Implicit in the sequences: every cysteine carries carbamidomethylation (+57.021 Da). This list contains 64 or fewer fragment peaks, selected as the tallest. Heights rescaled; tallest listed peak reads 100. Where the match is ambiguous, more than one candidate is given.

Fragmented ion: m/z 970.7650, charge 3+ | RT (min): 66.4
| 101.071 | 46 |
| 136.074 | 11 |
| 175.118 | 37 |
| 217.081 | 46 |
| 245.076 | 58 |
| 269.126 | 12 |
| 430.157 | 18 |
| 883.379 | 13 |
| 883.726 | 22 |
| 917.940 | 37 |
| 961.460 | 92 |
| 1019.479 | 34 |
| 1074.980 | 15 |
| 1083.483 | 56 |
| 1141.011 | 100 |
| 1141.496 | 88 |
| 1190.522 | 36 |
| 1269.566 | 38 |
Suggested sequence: DEQGTVDEDSPVLTQDRDWEAYWR, 90%
Mass error: -0.3 ppm
Matched intensity: 78%
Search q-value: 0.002
Taxon: Homo sapiens
Neutral mass: 2909.273 Da
Residues the ladder does not order: D1-E2, E8-D9, P11-W23
Peaks accounted for: 101.071 imm. Q, 136.074 imm. Y, 175.118 y1, 217.081 a2, 245.076 b2, 430.157 b4, 917.940 y14++, 961.460 y15++, 1074.980 y17-NH3++, 1083.483 y17++, 1141.011 y18++, 1190.522 y19++, 1269.566 y21++

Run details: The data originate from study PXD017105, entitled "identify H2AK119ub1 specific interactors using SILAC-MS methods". This sample is of Homo sapiens origin. Sample details: strain: HEK293T; material: nuclear extract pull-down; extract: mononucleosome pull-down, in-gel digest; bait: H2AK119ub1 mononucleosome and unmodified H2A mononucleosome mixed. Proteolytic enzyme: trypsin. Tandem mass spectra were obtained on Q Exactive by means of HCD fragmentation.